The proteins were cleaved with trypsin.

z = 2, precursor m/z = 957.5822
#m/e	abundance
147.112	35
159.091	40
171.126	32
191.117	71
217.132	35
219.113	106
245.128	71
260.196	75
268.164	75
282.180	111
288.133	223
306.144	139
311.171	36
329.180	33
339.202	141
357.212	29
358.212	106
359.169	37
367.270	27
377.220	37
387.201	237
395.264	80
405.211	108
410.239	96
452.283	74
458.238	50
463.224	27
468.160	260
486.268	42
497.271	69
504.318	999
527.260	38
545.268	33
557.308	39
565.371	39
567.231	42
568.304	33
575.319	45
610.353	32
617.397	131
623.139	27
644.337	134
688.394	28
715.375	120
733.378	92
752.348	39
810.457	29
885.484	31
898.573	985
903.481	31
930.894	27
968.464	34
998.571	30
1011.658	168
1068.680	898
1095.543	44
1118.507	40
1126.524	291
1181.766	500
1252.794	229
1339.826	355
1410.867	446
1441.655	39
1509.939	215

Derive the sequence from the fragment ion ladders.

The precursor has m/z 957.5822 and charge 2+, which gives a neutral mass of 1913.150 Da.

y ladder as read from the C-terminus, with water plus a proton (19.018) as the base:
y1 147.112: +128.094 = K
y2 260.196: +113.084 = L/I
y4 504.318: +244.122 = a mass that would fit F + P, or L/I + M
y5 617.397: +113.079 = L/I
y? 898.573: +281.176 = a gap (residues unknown)
y? 1011.658: +113.085 = L/I
y? 1068.680: +57.022 = G
y? 1181.766: +113.086 = L/I
y? 1252.794: +71.028 = A
y? 1339.826: +87.032 = S
y? 1410.867: +71.041 = A
y? 1509.939: +99.072 = V
Remainder from the last y ion to MH+: 404.22 = a gap (residues unknown)

b ions: N-terminus first, starting mass one proton (1.007):
b2 219.113: +218.106 = a mass that would fit A + F
b3 306.144: +87.031 = S
b4 405.211: +99.067 = V
b6 575.319: +170.108 = a mass that would fit A + V, or G + L/I
b8 733.378: +158.059 = a mass that would fit A + S, or G + T
b10 903.481: +170.103 = a mass that would fit A + V, or G + L/I

From these steps alone: [218.106 Da]SVVASALGL[281.176 Da]L[244.122 Da]LK. L = Leu or Ile.

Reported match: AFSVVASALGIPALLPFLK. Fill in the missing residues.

AF weighs 218.106, for the gap of 218.106.
PAL weighs 281.174, for the gap of 281.176.
PF weighs 244.121, for the gap of 244.122.
Its calculated mass is 1913.139 Da, and the precursor gives 1913.150.

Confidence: 90%
Fragment assignments:
147.11	y(1)
191.12	a(2)
217.13	internal PF-CO
219.11	b(2)
245.13	internal PF
260.20	y(2)
268.16	internal GIP
282.18	internal IPA
288.13	b(3)-H2O
306.14	b(3)
329.18	internal VASA
339.20	internal GIPA
357.21	internal SVVA
358.21	internal LPF
377.22	a(4)
387.20	b(4)-H2O
395.26	internal IPAL
405.21	b(4)
486.27	b(5)-H2O
504.32	y(4)
557.31	b(6)-H2O
575.32	b(6)
617.40	y(5)
644.34	b(7)-H2O
715.38	b(8)-H2O
733.38	b(8)
885.48	b(10)-H2O
898.57	y(8)
903.48	b(10)
998.57	b(11)-H2O
1011.66	y(9)
1068.68	y(10)
1181.77	y(11)
1252.79	y(12)
1339.83	y(13)
1410.87	y(14)
1509.94	y(15)